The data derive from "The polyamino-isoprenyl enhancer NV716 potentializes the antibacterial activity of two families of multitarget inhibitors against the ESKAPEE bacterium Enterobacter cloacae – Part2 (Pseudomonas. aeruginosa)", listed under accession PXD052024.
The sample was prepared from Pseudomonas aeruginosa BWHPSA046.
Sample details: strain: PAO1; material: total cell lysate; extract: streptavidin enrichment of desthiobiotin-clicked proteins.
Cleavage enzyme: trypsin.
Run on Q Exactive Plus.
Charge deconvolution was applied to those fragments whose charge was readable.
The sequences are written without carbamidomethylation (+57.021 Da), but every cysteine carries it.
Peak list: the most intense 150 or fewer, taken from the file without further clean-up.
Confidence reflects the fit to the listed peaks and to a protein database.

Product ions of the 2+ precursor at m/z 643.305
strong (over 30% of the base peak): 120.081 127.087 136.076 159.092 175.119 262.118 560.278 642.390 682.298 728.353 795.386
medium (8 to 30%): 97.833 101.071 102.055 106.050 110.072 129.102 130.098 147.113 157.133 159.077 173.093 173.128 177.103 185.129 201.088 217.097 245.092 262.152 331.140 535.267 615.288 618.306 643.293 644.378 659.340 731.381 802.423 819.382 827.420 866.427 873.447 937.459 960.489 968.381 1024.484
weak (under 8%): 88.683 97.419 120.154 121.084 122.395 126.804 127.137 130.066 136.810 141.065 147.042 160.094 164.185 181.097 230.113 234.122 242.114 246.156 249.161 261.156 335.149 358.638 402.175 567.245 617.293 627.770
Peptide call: FNSAAIM[+15.9949]SLCR - 99%
Explained intensity: 40% | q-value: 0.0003 | Source protein: Transcriptional regulator FleQ (fleQ, G3XCV0) | Residues: 345-355 | Residues the ladder does not order: F1-N2, S8-L9
Annotation: 120.081: imm(F), 175.119: y1, 262.118: b2, 795.386: y6, 682.298: y5, 1024.484: y9, 866.427: y7, 802.423: y7-CH4SO, 618.306: y5-CH4SO, 731.381: y6-CH4SO, 331.140: b3-H2O, 245.092: b2-NH3, 960.489: y9-CH4SO, 535.267: y4, 937.459: y8, 402.175: b4-H2O, 230.113: int. SAA, 234.122: a2, 335.149: y2, 121.084: imm(F) isotope